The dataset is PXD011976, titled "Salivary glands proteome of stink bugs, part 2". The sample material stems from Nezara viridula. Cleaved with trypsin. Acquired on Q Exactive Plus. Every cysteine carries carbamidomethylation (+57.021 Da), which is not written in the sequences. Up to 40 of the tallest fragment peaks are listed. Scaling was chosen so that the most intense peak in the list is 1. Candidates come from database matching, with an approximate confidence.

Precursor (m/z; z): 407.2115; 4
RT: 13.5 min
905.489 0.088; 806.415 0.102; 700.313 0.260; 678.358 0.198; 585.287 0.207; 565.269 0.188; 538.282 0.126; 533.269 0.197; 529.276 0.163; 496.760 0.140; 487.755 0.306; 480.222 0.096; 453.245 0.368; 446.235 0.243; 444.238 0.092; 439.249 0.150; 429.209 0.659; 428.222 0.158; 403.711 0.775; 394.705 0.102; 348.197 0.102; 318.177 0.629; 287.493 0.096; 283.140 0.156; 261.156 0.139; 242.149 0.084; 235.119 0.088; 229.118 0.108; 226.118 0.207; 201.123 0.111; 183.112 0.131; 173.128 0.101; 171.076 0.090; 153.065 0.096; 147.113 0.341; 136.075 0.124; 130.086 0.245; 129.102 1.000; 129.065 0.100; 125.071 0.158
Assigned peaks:
129.102,y1-H2O+
130.086,y1-NH3+
147.113,y1+
235.119,int. PH
242.149,int. IQ
261.156,y2+
283.140,b5++
318.177,y3+
394.705,b7-H2O++
403.711,b7++
428.222,y4-H2O+
429.209,y4-NH3+
444.238,b8-H2O++
446.235,y4+
453.245,b8++
487.755,b9-H2O++
496.760,b9++
533.269,y5+
538.282,b10-H2O++
565.269,b5+
678.358,b6+
806.415,b7+
905.489,b8+
Candidates, best first:
1. N[Deamidated]SKPHIQVSTSQGNK [strong, 90%]
Elemental formula: C67H112N22O25 | Monoisotopic mass: 1624.8169 Da | Bond coverage: 10 of 14 | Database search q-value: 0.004 | Protein: Endoplasmic reticulum chaperone BIP (NEZAVI_LOCUS11032, A0A9P0HHD9) | Residues: 122-136 | Observed mass: 1624.817 Da | Stretches of unproven order: N1-H5